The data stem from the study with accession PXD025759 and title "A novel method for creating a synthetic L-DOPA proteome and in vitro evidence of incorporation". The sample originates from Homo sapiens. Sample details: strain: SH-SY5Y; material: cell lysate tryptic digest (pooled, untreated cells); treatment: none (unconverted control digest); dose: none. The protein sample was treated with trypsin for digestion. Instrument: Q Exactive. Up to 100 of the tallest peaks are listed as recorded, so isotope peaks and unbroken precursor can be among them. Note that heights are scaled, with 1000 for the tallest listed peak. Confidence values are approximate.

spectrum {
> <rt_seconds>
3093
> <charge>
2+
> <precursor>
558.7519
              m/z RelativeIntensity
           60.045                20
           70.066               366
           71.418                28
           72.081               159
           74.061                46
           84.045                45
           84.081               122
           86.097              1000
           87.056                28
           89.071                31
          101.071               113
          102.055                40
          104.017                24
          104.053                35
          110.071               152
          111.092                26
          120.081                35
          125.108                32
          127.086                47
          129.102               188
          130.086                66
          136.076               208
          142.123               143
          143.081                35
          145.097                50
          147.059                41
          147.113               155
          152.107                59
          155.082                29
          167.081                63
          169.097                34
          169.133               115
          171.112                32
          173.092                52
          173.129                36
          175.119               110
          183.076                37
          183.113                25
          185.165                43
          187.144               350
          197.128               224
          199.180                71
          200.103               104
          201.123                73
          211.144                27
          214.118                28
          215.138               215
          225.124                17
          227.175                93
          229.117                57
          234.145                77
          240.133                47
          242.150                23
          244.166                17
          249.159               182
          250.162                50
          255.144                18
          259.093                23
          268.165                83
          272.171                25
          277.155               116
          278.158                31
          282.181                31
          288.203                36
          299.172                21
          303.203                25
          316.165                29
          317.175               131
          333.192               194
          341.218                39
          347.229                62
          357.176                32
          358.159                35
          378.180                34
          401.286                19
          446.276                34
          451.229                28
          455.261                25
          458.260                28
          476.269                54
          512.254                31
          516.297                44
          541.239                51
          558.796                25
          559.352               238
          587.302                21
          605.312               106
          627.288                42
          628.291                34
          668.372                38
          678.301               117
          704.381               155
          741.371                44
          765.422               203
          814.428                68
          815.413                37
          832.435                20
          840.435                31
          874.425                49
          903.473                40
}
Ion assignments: y1+ +K 147.113; y3+ +GC[+71.0371] 378.180; y4+ +Y 541.239; y5+ +H 678.301; y7+ +PV 874.425; y1-H2O+ 129.102; y1-NH3+ 130.086; a1+ 84.045; imm(P) 70.066; imm(V) 72.081; imm(K-NH3) 84.081; imm(Q) 101.071; imm(M) 104.053; imm(H) 110.071; imm(Y) 136.076
Match: [-17.0265]-QMPVHYGC[+71.0371]K, high
Theoretical neutral mass: 1115.4892 Da
Share of listed intensity explained: 23%
Bonds covered: 5 of 8
Protein: 2-oxoisovalerate dehydrogenase subunit alpha, mitochondrial (BCKDHA, P12694)
Protein positions: 190-198
Species: Homo sapiens
Further peaks fit a co-eluting peptide: LTAQVEELSK, 2+, precursor 559.31. Ions: b2+ 215.138; y2+ 234.145; y3+ 347.229; y4+ 476.269; y5+ 605.312; y6+ 704.381; y7+ 832.435; y8+ 903.473